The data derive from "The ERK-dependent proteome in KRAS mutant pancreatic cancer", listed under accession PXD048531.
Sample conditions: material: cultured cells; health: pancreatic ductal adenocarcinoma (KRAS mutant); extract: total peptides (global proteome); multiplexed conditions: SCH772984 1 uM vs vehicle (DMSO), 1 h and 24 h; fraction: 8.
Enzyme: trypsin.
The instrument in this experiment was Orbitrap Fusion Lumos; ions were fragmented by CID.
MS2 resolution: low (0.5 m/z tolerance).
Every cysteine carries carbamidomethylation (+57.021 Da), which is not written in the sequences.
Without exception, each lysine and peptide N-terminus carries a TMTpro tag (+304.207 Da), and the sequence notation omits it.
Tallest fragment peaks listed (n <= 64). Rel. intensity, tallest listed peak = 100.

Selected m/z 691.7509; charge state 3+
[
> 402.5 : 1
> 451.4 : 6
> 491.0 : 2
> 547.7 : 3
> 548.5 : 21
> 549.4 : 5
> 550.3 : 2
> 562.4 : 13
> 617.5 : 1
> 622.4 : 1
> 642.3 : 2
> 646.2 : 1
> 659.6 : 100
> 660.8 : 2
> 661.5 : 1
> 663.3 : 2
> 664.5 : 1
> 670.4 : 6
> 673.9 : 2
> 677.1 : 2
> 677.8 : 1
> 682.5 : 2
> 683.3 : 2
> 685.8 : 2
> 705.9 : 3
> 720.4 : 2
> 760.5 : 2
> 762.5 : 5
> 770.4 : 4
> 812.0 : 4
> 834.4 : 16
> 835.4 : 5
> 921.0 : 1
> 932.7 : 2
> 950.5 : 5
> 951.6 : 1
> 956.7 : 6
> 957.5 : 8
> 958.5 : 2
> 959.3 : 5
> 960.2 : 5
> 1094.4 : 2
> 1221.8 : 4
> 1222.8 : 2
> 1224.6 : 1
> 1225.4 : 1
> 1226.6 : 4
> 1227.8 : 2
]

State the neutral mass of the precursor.
Evaluating 3 × (m/z − 1.00728) gives 2072.231 Da.

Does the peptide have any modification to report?
The answer is no.

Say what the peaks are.
451.4 (y1), 663.3 (y3), 950.5 (y6), 562.4 (b5^2+), 705.9 (b8^2+), 762.5 (b9^2+), 812.0 (b10^2+), 932.7 (y6-18), 664.5 (y3 13C), 951.6 (y6 13C)

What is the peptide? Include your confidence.
KSPSDTEGLVK 99%

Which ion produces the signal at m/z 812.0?
Assignment for m/z 812.0: b10^2+, i.e. the first 10 residues (KSPSDTEGLV), charge 2+.

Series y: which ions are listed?
y1, y3 and y6.